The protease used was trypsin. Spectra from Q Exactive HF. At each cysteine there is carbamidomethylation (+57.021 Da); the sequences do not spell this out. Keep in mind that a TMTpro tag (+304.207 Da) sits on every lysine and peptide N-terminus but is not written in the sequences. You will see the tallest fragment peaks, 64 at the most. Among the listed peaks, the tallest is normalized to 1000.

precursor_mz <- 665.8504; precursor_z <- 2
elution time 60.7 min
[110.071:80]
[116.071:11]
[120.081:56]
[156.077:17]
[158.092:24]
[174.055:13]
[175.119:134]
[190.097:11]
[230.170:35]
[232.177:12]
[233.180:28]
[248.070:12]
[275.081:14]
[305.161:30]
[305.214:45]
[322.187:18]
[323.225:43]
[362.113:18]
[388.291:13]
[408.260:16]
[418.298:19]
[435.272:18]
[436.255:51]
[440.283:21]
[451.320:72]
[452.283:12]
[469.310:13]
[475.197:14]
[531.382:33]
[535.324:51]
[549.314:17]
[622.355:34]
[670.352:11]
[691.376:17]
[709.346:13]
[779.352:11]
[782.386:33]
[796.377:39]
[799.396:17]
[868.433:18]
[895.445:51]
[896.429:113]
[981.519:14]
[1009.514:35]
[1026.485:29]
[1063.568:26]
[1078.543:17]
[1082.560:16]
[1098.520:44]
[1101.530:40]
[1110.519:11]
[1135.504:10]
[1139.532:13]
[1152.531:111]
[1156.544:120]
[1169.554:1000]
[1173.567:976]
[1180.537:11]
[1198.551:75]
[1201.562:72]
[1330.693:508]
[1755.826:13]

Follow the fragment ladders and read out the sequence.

The neutral mass of the precursor (m/z 665.8504, 2+) is 1329.686 Da.

y series, C-terminal residue first, counted from water plus a proton (19.018):
y1 175.119: +156.101 = R
y2 322.187: +147.068 = F
y3 435.272: +113.085 = L/I
y4 549.314: +114.042 = N
y5 709.346: +160.032 = C(+57.02)
y6 796.377: +87.031 = S
y7 895.445: +99.068 = V
Difference between MH+ and the last y ion: 435.25 = M with the terminal +304.21

In the b series, reading runs from the N-terminus and begins at a proton (1.007):
b1 436.255: +435.248 = M with the terminal +304.21
b2 535.324: +99.069 = V
b3 622.355: +87.031 = S
b4 782.386: +160.031 = C(+57.02)
b5 896.429: +114.043 = N
b6 1009.514: +113.085 = L/I
What is left from the last b ion to MH+ less water: 303.17 = a gap (could be F + R, in either order)

The peptide MVSCNIFR is the match, with a theoretical mass of 1329.686 Da. These steps cannot tell L from I.

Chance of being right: 0.99
Fragment assignments: {"parent": 1330.69, "y1": 175.12, "b5": 896.43, "F immonium": 120.08, "b1": 436.26, "y7": 895.45, "b2": 535.32, "intact tag": 305.21, "y6": 796.38, "b6": 1009.51, "b3": 622.36, "b4": 782.39, "y2-NH3": 305.16, "y1-NH3": 158.09, "a5": 868.43, "y2": 322.19, "y3": 435.27, "y4": 549.31, "a1": 408.26, "a6": 981.52, "y5": 709.35, "y6-NH3": 779.35}